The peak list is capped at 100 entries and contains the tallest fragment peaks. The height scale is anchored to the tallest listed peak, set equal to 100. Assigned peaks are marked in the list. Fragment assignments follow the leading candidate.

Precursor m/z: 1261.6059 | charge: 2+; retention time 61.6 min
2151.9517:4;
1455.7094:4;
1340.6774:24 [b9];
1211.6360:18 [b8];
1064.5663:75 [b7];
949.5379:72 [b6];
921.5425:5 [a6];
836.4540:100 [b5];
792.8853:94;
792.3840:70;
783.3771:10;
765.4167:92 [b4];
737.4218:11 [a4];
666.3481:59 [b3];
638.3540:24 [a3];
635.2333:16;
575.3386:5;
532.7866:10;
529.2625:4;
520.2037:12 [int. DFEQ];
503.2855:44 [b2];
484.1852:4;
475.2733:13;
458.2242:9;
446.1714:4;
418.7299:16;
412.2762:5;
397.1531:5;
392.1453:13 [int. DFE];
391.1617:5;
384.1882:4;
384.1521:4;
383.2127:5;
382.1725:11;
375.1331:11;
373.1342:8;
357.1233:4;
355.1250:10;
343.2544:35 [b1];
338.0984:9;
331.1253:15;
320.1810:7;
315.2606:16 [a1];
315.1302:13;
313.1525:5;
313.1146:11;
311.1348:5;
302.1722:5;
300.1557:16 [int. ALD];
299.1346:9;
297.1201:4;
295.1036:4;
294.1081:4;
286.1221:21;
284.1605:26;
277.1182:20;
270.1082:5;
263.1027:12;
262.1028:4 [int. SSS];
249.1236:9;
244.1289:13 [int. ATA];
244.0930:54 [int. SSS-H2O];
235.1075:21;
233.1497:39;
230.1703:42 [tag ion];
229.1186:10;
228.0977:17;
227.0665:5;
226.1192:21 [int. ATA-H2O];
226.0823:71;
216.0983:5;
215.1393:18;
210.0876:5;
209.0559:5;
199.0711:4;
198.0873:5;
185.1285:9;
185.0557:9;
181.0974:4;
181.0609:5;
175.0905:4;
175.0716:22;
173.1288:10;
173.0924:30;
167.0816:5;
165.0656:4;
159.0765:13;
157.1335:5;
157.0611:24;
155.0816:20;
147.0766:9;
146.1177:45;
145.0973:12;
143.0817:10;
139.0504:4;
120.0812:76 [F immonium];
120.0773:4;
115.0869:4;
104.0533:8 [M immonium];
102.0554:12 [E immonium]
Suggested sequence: [TMT6plex]-LC[Carbamidomethyl]YVALDFEQEMATAASSSSL
Conf.: fairly high
Other contenders: -
Modified residues: a TMT 6/10/11-plex tag on the N-terminus and carbamidomethylation on C2 | Molecular formula: C106[13C]4H173N24[15N]O38S2 | Theoretical neutral mass: 2521.1919 Da | Mass error: +2.1 ppm | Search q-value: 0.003 | Measured neutral mass: 2521.197 Da | Cleavage: one end was not made by the enzyme | Order taken from the database: Q10-L21

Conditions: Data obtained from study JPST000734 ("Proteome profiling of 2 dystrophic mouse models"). Species: Mus musculus. Experimental condition: strain: C57BL/6 background; material: tibialis anterior muscle; health: mixed: healthy and Duchenne muscular dystrophy models; time: 16 weeks of age; multiplexed genotypes: wild type, mdx, mdx52 (3 mice each); fraction: IEF fraction 23. Proteins were proteolysed with trypsin. Acquired on Q Exactive with HCD.